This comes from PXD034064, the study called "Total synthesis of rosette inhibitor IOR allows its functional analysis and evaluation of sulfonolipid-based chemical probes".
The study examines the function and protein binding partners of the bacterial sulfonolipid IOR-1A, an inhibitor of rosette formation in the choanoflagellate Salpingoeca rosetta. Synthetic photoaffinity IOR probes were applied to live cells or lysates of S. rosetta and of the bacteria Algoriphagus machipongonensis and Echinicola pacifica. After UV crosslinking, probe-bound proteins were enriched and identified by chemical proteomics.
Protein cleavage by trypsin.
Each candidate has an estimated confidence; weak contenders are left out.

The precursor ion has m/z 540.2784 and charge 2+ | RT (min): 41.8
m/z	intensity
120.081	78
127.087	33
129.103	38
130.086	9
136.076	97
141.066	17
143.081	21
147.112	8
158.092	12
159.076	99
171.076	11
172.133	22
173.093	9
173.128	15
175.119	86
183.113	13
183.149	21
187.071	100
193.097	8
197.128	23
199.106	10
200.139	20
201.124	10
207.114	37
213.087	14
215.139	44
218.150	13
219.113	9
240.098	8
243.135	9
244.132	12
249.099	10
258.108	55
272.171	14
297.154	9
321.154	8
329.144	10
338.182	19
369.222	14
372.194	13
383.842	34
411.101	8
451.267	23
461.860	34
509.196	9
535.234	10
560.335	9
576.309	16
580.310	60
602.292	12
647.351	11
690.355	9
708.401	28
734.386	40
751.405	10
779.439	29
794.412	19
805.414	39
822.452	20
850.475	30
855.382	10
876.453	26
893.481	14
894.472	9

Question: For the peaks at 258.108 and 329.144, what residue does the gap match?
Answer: The separation is 71.036, consistent with alanine (A) at residue mass 71.037.

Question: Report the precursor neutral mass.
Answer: It is 1078.542 Da, since (m/z − 1.00728) × 2 gives that value.

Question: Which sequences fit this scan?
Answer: DAAAK[Carbamyl]ELYR [90%]

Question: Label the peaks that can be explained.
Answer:
187.071 b(2)
159.076 a(2)
136.076 imm Y
175.119 y(1)
580.310 y(4)
258.108 b(3)
215.139 int EL-CO
734.386 y(5)-NH3
805.414 y(6)-NH3
876.453 y(7)-NH3
451.267 y(3)
143.081 int AA
822.452 y(6)
338.182 y(2)
893.481 y(7)
158.092 y(1)-NH3
329.144 b(4)
751.405 y(5)
243.135 int EL
240.098 b(3)-H2O
321.154 y(2)-NH3